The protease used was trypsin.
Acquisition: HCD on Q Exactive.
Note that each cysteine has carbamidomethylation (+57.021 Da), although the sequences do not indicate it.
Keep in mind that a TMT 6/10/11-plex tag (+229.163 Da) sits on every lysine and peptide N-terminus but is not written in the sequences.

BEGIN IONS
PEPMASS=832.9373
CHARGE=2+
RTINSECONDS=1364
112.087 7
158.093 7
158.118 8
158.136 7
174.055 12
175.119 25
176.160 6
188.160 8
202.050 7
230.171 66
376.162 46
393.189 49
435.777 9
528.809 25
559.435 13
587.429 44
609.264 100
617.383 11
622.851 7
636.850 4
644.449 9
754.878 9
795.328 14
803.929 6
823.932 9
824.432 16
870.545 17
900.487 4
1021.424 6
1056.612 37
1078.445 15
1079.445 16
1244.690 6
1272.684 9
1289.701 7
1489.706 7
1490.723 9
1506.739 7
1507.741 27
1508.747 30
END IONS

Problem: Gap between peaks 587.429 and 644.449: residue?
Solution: Subtraction gives 57.020, which matches the residue mass of glycine (G) (57.021).

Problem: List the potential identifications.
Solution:
* KGPEADSEW(+31.99)R 90%

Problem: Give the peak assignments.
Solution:
y4	609.264
cleaved tag	230.171
y2	393.189
y2-NH3	376.162
b1	587.429
b6	1056.612
b6^2+	528.809
y1	175.119
b4	870.545
precursor-H2O^2+ iso1	824.432
y9 iso1	1079.445
y9	1078.445
y6	795.328
a1	559.435
precursor-H2O^2+	823.932
b8	1272.684
b2	644.449
y1-NH3	158.093
imm(R-NH3)	112.087
a8	1244.690
y8	1021.424
b8^2+	636.850

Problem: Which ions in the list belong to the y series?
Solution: y1, y2, y4, y6, y8 and y9.

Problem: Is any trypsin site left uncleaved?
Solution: The count is 1, after K1.